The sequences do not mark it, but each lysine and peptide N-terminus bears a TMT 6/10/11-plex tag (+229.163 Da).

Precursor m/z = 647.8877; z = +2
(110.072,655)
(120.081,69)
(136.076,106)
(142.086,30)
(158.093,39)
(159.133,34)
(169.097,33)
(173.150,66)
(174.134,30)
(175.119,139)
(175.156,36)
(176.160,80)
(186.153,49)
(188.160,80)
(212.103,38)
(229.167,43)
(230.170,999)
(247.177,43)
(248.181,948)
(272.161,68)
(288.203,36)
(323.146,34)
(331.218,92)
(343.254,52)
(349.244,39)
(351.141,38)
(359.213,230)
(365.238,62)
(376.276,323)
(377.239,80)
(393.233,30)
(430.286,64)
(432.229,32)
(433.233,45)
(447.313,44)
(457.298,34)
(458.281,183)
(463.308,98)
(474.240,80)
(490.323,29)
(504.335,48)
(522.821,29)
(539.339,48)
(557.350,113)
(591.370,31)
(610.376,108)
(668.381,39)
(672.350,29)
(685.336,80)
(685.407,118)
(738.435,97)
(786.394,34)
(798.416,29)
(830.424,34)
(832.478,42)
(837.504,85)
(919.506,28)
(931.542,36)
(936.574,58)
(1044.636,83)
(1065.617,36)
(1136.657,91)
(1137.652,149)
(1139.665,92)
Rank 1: EVVQFSK 0.99
Modifications: only the fixed ones
Elemental formula: C54[13C]8H101N11[15N]2O16
Intensity explained: 41%
Bond coverage: 6 of 6
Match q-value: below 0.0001
Protein: [histone H3]-lysine(4) N-trimethyltransferase (SMYD1, A0A3Q2I5T8)
Location: 365-371
Annotation: 376.28 (y1+ +K), 463.31 (y2+ +S), 610.38 (y3+ +F), 738.44 (y4+ +Q), 837.50 (y5+ +V), 936.57 (y6+ +V), 359.21 (b1+ +E), 458.28 (b2+ +V), 557.35 (b3+ +V), 685.41 (b4+ +Q), 832.48 (b5+ +F), 919.51 (b6+ +S), 539.34 (b3-H2O+), 668.38 (b4-NH3+), 331.22 (a1+), 430.29 (a2+), 120.08 (Imm-F), 230.17 (whole tag)

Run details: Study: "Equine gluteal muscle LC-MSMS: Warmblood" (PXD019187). The sample derives from Equus caballus. The study asks which molecular changes drive myofibrillar myopathy (MFM) in Warmblood horses. Gluteus medius biopsies from 5 MFM and 4 control Warmblood horses were profiled by TMT10 quantitative proteomics alongside a separate mRNA-seq dataset. Experimental condition: strain: Warmblood; material: gluteus medius muscle; mixed groups: myofibrillar myopathy and control horses in one TMT10 set; extract: RIPA buffer protein extract, tryptic peptides. The proteins had been digested by trypsin. Measurements were performed with Q Exactive HF as the instrument.